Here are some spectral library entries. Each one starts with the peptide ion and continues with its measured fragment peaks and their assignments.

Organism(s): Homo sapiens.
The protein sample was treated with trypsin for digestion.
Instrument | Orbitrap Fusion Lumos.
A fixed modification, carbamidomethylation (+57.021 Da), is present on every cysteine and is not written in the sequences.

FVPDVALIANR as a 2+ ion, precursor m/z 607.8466
120.080(48) = imm(F)
129.102(11)
136.075(43)
147.113(7)
169.096(4)
169.134(7) = internal VP-CO
175.118(12) = y1
178.191(8)
181.098(4)
185.092(14) = internal PD-CO
197.127(5) = internal VP
200.139(7)
212.103(4)
213.087(51) = internal PD
214.118(10)
216.772(4)
219.149(56) = a2
223.107(5)
225.042(5)
229.094(4)
233.093(5)
247.143(12) = b2
249.159(11)
251.101(7)
272.172(7)
277.122(4)
277.155(5)
278.113(11)
286.140(6) = internal DVA
289.160(5) = y2
312.155(31) = internal VPD
328.164(6)
354.167(4)
355.195(4)
360.200(22) = y3
383.194(18) = internal PDVA
395.161(15)
448.233(6)
468.280(8)
473.283(32) = y4
484.780(43) = y9++
496.278(13) = internal PDVAL
586.368(36) = y5
588.343(6)
589.346(8)
657.404(58) = y6
686.405(14)
690.869(6)
724.374(7)
756.472(40) = y7
778.442(10)
811.375(5)
815.445(9)
816.451(19)
825.417(11)
856.496(5)
871.498(29) = y8
922.412(4)
938.507(10)
946.481(5)
963.520(8)
968.550(100) = y9
1021.494(4)
1104.575(6)
Confidence: confident

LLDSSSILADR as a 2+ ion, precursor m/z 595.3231
110.071(3)
120.081(3)
129.102(7)
131.081(2)
136.075(9)
141.102(3)
143.117(6)
147.113(4)
169.097(4)
169.133(3)
173.128(6) = internal SI-CO
175.119(17) = y1
187.144(1)
197.128(2)
199.180(52) = a2
201.123(4) = internal SI
203.066(2) = internal DS
215.139(2)
226.155(1)
227.175(16) = b2
229.118(4) = internal LD
240.133(2)
244.165(7)
270.109(2)
270.144(2)
290.146(2) = y2
296.197(3)
298.139(1)
325.186(1)
341.146(4)
342.203(6) = b3
359.124(2)
361.183(6) = y3
385.166(1)
398.204(2)
403.219(2)
412.218(2)
440.213(3)
443.727(2)
457.238(2) = y4-NH3
472.204(2)
473.283(4)
474.266(14) = y4
553.303(2)
586.367(5)
587.351(6) = y5
600.281(2)
619.287(6)
673.341(2)
674.381(14) = y6
718.358(3)
761.413(17) = y7
786.483(3)
789.393(3)
818.437(2)
822.427(2)
830.438(2) = y8-H2O
848.446(33) = y8
886.440(5)
945.461(8) = y9-H2O
963.472(100) = y9
1058.552(2) = y10-H2O
1076.556(13) = y10
1093.539(2)
Confidence: confident

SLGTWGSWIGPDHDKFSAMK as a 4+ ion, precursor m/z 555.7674
159.091(67) = imm(W)
169.133(16)
173.128(87) = a2
178.194(9)
187.086(9)
187.144(15)
197.128(8)
198.087(11)
201.123(23) = b2
215.138(6)
216.097(19)
217.136(32)
226.082(12)
244.093(28)
245.076(7)
245.131(15)
263.087(11)
265.118(12)
272.174(8)
274.118(6) = internal SW
278.153(10) = y2
293.114(11)
310.178(7)
312.155(17)
313.128(9)
359.120(15)
425.129(6)
436.223(8) = y4
442.157(12)
443.140(6)
451.182(12)
457.245(10)
482.238(17) = y8++
489.743(6)
505.742(6) = y18++++
540.259(6) = y14+++
549.276(7)
563.279(10)
570.328(14)
584.292(7)
588.278(21) = y10++
607.784(9) = y11-H2O++
616.788(100) = y11++
639.845(6)
673.331(47) = y12++
683.405(6)
695.879(9)
696.381(11)
711.387(6) = y6
753.375(21)
766.870(10)
809.887(7) = y14++
826.410(8) = y7
838.393(24) = y15++
857.393(9) = b8-H2O
866.457(41)
931.436(9) = y16++
955.418(6)
963.478(10) = y8
997.500(16)
1086.466(8)
1087.455(6)
1125.538(7)
1232.573(10) = y11
Confidence: confident